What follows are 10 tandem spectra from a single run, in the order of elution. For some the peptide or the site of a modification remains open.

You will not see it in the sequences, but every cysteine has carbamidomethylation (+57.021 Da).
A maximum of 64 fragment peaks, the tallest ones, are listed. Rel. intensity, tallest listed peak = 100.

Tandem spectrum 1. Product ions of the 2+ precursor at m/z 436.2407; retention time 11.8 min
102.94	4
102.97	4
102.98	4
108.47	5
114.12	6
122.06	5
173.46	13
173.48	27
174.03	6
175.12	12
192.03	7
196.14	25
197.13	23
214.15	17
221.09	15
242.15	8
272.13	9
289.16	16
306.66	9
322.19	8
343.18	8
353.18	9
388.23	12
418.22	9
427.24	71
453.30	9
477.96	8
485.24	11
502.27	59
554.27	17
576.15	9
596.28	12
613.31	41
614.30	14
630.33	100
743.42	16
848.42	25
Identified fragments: 175.12 y1 +R, 289.16 y2 +N, 388.23 y3 +V, 502.27 y4 +N, 630.33 y5 +Q, 743.42 y6 +L, 242.15 b2 +QL, 272.13 y2-NH3, 485.24 y4-NH3, 613.31 y5-NH3, 353.18 b3-NH3, 214.15 a2, 427.24 prec-H2O 2+
Candidate sequences: {"QLQNVNR": "very high"}
Protein match: Saccharopine dehydrogenase [NAD(+), L-lysine-forming] (lys3, B6K2C0)
Residues the ladder does not order: none

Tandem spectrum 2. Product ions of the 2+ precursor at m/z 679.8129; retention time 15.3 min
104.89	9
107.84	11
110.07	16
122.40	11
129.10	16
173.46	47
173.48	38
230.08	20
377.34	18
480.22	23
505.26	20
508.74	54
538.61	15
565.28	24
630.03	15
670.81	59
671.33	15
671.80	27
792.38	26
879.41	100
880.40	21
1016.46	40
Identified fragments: 505.26 y5, 792.38 y8 +ATD, 879.41 y9 +S, 1016.46 y10 +H, 508.74 y10 2+, 565.28 y11 2+ +L, 230.08 b2 +DN, 480.22 b4 +LH, 129.10 y1-H2O, 670.81 prec-H2O 2+, 110.07 Imm-H
Candidate sequences: {"DNLHSATDAASEK": "high"}
Protein match: Reticulon-like protein (rtn1, B6JZ25)
Residues the ladder does not order: D1-N2, A6-D8, A9-K13

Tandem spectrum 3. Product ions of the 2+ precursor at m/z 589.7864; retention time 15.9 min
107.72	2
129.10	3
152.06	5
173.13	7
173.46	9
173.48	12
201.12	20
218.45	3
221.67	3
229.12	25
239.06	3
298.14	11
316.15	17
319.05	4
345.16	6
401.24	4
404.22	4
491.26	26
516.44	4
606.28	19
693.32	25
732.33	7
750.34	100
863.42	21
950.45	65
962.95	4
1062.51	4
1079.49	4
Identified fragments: 404.22 y4, 491.26 y5 +S, 606.28 y6 +N[+0.9840], 693.32 y7 +S, 750.34 y8 +G, 863.42 y9 +L, 950.45 y10 +S, 1079.49 y11 +E, 229.12 b2 +VE, 316.15 b3 +S, 732.33 y8-H2O, 298.14 b3-H2O, 201.12 a2
Candidate sequences: {"VESLGSN[+0.9840]SGATR": "very high"}
Protein match: Peptidyl-prolyl cis-trans isomerase (ppi1, B6JYP9)
Residues the ladder does not order: G9-R12

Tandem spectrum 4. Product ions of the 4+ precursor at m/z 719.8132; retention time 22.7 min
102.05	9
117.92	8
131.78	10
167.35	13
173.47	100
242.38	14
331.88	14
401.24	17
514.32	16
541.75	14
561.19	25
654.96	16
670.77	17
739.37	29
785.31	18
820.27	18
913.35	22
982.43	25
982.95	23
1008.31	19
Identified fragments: 739.37 y7, 654.96 y18 3+, 785.31 b7, 913.35 b8 +Q, 670.77 b12 2+
Candidate sequences: {"SEESHSQQPSNEITHDDSQPSFSSSK via the M+1 peak": "low"}

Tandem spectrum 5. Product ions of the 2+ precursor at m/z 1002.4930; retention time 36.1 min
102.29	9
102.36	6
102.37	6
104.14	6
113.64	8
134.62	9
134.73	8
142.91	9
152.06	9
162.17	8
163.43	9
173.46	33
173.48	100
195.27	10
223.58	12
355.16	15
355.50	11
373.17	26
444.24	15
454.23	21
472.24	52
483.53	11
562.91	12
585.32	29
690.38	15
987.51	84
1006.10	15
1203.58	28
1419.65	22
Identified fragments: 690.38 y6, 987.51 y9 +PAE, 1203.58 y11 +SE, 1419.65 y13 +TD, 373.17 b4, 472.24 b5 +V, 585.32 b6 +I, 355.16 b4-H2O, 454.23 b5-H2O, 444.24 a5
Candidate sequences: {"N[+0.9840]GTVVITDSEPAENIQSTK": "high"}
Protein match: Curved DNA-binding protein Cdb4 (cdb4, B6JVH1)
Residues the ladder does not order: N1-V4, T7-D8, S9-E10, P11-E13, N14-K19

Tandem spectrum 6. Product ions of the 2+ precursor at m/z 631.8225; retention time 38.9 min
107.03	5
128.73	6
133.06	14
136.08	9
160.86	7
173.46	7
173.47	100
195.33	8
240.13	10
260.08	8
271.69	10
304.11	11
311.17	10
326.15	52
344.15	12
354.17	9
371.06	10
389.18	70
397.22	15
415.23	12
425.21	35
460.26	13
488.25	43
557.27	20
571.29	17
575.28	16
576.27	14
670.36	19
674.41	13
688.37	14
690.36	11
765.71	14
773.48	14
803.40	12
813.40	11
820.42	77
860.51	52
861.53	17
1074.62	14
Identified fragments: 575.28 y5, 460.26 b4, 688.37 b6 +VE, 803.40 b7 +D, 557.27 y5-H2O, 344.15 y6-NH3 2+, 670.36 b6-H2O
Candidate sequences: {"ALQFVEDPSTR": "very low"}

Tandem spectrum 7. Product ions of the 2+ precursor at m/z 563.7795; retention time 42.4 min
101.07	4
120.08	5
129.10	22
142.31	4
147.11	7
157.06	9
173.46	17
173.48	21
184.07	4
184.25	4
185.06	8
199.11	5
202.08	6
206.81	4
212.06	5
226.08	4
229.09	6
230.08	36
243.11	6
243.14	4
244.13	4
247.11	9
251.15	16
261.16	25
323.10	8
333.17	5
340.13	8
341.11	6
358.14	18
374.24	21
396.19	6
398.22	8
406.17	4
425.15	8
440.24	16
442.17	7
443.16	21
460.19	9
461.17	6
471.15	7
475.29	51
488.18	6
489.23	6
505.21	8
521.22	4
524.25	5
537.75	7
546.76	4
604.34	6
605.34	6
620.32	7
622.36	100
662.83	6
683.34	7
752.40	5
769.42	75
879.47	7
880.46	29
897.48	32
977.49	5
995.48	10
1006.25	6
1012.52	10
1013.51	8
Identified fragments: 147.11 y1 +K, 261.16 y2 +N, 374.24 y3 +L, 475.29 y4 +T, 622.36 y5 +F, 769.42 y6 +F, 897.48 y7 +Q, 1012.52 y8 +N[+0.9840], 230.08 b2 +NN[+0.9840], 358.14 b3 +Q, 505.21 b4 +F, 129.10 y1-H2O, 243.14 y2-H2O, 244.13 y2-NH3, 604.34 y5-H2O, 752.40 y6-NH3, 879.47 y7-H2O, 880.46 y7-NH3, 440.24 y7-H2O 2+, 995.48 y8-NH3, 212.06 b2-H2O, 340.13 b3-H2O, 341.11 b3-NH3, 202.08 a2, 396.19 internal FFT, 524.25 internal QFFT, 101.07 Imm-Q, 120.08 Imm-F
Candidate sequences: {"NN[+0.9840]QFFTLNK": "moderate", "N[+0.9840]NQFFTLNK": "very low"}
The fragments leave the site open.
Protein match: Reticulon-like protein (rtn1, B6JZ25)

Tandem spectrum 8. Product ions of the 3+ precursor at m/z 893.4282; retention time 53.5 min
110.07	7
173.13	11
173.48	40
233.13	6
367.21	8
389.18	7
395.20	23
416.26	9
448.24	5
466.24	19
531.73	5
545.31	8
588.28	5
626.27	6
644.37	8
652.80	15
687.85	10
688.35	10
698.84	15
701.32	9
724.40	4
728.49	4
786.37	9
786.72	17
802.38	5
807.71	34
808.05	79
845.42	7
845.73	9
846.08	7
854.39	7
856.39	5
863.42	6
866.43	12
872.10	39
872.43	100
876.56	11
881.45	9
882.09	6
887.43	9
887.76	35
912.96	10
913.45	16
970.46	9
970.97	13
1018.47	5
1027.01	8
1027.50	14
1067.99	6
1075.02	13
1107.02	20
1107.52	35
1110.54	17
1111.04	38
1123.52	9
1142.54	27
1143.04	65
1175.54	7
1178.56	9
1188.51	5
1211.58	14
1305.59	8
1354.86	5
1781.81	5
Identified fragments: nothing assigned
Candidate sequences: none found

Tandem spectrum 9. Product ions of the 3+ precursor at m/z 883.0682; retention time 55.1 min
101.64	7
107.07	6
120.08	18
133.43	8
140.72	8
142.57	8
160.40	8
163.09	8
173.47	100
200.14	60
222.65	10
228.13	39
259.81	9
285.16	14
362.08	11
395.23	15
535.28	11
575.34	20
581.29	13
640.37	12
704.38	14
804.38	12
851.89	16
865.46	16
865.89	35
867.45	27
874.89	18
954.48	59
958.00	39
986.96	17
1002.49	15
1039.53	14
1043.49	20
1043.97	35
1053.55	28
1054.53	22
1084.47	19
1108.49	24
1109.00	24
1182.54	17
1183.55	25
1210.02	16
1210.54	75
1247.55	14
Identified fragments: 395.23 y3 +FTK, 581.29 y5 +GE, 1182.54 y10, 1043.49 y17 2+, 1210.02 y20 2+ +GFE, 228.13 b2 +NL, 285.16 b3 +G, 874.89 b15-NH3 2+, 200.14 a2, 120.08 Imm-F
Candidate sequences: {"NLGFENYENVHFVSDWNGEFTK via the M+1 peak": "very low", "NLGFENYENVHFVSDWN[+0.9840]GEFTK": "very low", "NLGFENYEN[+0.9840]VHFVSDWNGEFTK": "very low", "NLGFEN[+0.9840]YENVHFVSDWNGEFTK": "very low"}
A deamidated peptide is hard to tell from a heavier isotope of the unmodified one.

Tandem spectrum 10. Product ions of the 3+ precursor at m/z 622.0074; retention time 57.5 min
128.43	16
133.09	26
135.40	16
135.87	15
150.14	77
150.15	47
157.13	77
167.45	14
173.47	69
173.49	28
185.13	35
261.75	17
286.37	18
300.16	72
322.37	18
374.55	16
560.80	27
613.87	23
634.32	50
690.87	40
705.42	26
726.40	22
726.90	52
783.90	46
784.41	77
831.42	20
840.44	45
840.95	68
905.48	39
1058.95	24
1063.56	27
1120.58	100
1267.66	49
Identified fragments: 905.48 y8, 1063.56 y10 +SA, 1120.58 y11 +G, 560.80 y11 2+, 1267.66 y12 +F, 634.32 y12 2+, 690.87 y13 2+ +L, 726.40 y14 2+ +A, 783.90 y15 2+ +D, 840.44 y16 2+ +L, 185.13 b2 +AL, 157.13 a2, 300.16 internal LDA, 784.41 y15 2+ iso1
Candidate sequences: {"ALLDALFGSATEASELKK": "high"}
Protein match: 60S ribosomal protein L2 (rpl4, T0TB34)
Residues the ladder does not order: A1-L2, S9-A10, T11-K18

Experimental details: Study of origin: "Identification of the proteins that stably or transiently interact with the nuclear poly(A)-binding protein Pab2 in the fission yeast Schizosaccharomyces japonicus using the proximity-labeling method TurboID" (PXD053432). The origin of the sample is Schizosaccharomyces japonicus. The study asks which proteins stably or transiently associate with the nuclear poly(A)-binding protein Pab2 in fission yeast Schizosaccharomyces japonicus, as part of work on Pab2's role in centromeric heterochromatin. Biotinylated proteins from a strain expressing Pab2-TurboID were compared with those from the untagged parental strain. The protein sample was treated with trypsin for digestion. For these measurements the instrument was Orbitrap Fusion and fragmentation was done by HCD.